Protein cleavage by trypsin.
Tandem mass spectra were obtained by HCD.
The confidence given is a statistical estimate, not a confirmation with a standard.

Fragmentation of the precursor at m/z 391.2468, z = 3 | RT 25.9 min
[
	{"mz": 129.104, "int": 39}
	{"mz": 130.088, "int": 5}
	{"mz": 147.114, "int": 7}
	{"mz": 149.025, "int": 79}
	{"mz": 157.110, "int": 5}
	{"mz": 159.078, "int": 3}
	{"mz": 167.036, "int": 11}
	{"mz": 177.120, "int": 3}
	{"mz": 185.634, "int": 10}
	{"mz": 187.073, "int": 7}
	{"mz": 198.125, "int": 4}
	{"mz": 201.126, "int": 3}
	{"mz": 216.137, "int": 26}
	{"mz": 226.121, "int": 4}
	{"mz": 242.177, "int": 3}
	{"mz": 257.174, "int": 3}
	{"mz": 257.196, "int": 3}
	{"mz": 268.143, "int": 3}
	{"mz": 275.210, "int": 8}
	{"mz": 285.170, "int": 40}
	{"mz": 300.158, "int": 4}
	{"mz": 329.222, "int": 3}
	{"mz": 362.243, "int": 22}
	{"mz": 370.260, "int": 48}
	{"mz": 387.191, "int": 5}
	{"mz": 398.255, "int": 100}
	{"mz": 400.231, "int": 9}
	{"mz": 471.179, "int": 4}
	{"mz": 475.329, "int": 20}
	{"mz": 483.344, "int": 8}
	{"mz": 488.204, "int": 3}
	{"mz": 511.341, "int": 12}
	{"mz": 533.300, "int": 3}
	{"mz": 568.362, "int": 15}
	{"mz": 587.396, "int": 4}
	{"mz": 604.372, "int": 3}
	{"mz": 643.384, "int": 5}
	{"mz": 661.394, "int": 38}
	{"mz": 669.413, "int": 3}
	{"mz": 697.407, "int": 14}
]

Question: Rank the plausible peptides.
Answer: RQIIGEISKK
Confidence: 99%

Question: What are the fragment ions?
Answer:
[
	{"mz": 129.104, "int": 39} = y1-H2O
	{"mz": 130.088, "int": 5} = y1-NH3
	{"mz": 147.114, "int": 7} = y1
	{"mz": 149.025, "int": 79} = ?
	{"mz": 157.110, "int": 5} = ?
	{"mz": 159.078, "int": 3} = int GE-CO
	{"mz": 167.036, "int": 11} = ?
	{"mz": 177.120, "int": 3} = ?
	{"mz": 185.634, "int": 10} = ?
	{"mz": 187.073, "int": 7} = int GE
	{"mz": 198.125, "int": 4} = int SK-H2O
	{"mz": 201.126, "int": 3} = int IS
	{"mz": 216.137, "int": 26} = int SK
	{"mz": 226.121, "int": 4} = ?
	{"mz": 242.177, "int": 3} = ?
	{"mz": 257.174, "int": 3} = a2
	{"mz": 257.196, "int": 3} = ?
	{"mz": 268.143, "int": 3} = b2-NH3
	{"mz": 275.210, "int": 8} = y2
	{"mz": 285.170, "int": 40} = b2
	{"mz": 300.158, "int": 4} = int IGE
	{"mz": 329.222, "int": 3} = int ISK
	{"mz": 362.243, "int": 22} = y3
	{"mz": 370.260, "int": 48} = a3
	{"mz": 387.191, "int": 5} = int GEIS
	{"mz": 398.255, "int": 100} = b3
	{"mz": 400.231, "int": 9} = ?
	{"mz": 471.179, "int": 4} = ?
	{"mz": 475.329, "int": 20} = y4
	{"mz": 483.344, "int": 8} = a4
	{"mz": 488.204, "int": 3} = ?
	{"mz": 511.341, "int": 12} = b4
	{"mz": 533.300, "int": 3} = ?
	{"mz": 568.362, "int": 15} = b5
	{"mz": 587.396, "int": 4} = ?
	{"mz": 604.372, "int": 3} = y5
	{"mz": 643.384, "int": 5} = y6-H2O
	{"mz": 661.394, "int": 38} = y6
	{"mz": 669.413, "int": 3} = a6
	{"mz": 697.407, "int": 14} = b6
]

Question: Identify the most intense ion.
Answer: m/z 398.255 is assigned as b3, that is, the first 3 residues (RQI), charge 1+.

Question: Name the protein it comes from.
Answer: Pre-mRNA-splicing factor ISY1 homolog (ISY1, Q9ULR0), residues 47 to 56.